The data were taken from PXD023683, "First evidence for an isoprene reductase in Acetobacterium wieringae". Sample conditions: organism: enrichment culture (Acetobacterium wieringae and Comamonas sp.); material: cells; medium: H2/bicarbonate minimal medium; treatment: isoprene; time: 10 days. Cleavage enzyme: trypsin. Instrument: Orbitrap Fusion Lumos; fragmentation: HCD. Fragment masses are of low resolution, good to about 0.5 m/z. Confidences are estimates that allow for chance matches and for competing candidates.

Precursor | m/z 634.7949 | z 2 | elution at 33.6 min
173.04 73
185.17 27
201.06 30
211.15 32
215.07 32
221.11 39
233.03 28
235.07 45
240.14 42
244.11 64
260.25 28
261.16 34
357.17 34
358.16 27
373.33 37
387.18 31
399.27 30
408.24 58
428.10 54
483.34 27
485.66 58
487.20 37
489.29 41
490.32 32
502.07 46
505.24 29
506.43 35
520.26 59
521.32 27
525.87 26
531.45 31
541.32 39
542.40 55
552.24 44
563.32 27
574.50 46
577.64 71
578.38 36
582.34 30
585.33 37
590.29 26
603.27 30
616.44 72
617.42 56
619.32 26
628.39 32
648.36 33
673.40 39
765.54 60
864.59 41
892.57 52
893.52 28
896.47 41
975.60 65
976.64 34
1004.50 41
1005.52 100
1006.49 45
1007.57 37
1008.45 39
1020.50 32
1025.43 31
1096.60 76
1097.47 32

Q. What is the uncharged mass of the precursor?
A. That works out to 1267.575 Da: (m/z − 1.00728) × 2.

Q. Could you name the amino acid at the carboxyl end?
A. Lysine, symbol K.

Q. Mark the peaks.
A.
173.04	b2
244.11	b3
261.16	y2
373.33	b4
408.24	y3
619.32	b6
765.54	y6
896.47	y7
1008.45	b9
1025.43	y8
1096.60	y9
1097.47	y9 isotope

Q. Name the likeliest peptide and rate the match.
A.
* TAAEMDELFNK (confidence 99%)

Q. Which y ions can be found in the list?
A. y2, y3, y6, y7, y8 and y9.

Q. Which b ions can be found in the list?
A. b2, b3, b4, b6 and b9.

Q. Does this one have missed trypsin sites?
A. Missed cleavages: none.